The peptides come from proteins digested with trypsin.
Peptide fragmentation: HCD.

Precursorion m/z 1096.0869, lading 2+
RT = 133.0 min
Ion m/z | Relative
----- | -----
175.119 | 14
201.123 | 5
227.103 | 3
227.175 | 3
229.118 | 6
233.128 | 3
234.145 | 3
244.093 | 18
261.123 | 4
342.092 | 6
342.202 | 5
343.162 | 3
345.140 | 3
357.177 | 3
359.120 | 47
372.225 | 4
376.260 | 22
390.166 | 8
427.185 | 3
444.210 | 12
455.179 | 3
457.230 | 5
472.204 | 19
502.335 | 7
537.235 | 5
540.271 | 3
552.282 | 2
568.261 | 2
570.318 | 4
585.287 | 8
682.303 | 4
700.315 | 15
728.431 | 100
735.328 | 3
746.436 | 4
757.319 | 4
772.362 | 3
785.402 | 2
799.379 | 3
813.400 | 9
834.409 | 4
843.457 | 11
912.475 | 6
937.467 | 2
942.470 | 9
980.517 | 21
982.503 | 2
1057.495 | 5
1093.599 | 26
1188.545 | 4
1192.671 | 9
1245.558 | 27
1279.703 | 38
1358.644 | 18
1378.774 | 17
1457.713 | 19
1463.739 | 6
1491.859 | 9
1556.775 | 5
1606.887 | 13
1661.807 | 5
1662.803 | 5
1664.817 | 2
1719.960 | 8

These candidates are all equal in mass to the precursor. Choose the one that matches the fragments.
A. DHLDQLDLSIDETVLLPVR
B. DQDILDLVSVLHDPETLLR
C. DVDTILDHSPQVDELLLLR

Best fit: B
The matched b and y ions number 1 for A, 21 for B and 2 for C.

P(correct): 99%
Peak annotations: 175.119 y1, 502.335 y4, 728.431 y6, 843.457 y7, 980.517 y8, 1093.599 y9, 1192.671 y10, 1279.703 y11, 1378.774 y12, 1491.859 y13, 746.436 y13^2+, 1606.887 y14, 1719.960 y15, 244.093 b2, 359.120 b3, 472.204 b4, 585.287 b5, 700.315 b6, 813.400 b7, 912.475 b8, 1463.739 b13, 342.092 b3-NH3, 455.179 b4-NH3, 568.261 b5-NH3, 682.303 b6-H2O, 444.210 a4, 785.402 a7, 201.123 internal DI-CO, 227.103 internal PE, 227.175 internal IL, 229.118 internal DI, 342.202 internal DIL, 357.177 internal QDI, 457.230 internal DILD
Likely interfering peptide: AGYTDQVVIGMDVAASEFYR [z=2] - 735.328 b7, 772.362 y6, 942.470 y8, 1057.495 y9, 1245.558 y11, 1358.644 y12, 1457.713 y13, 1556.775 y14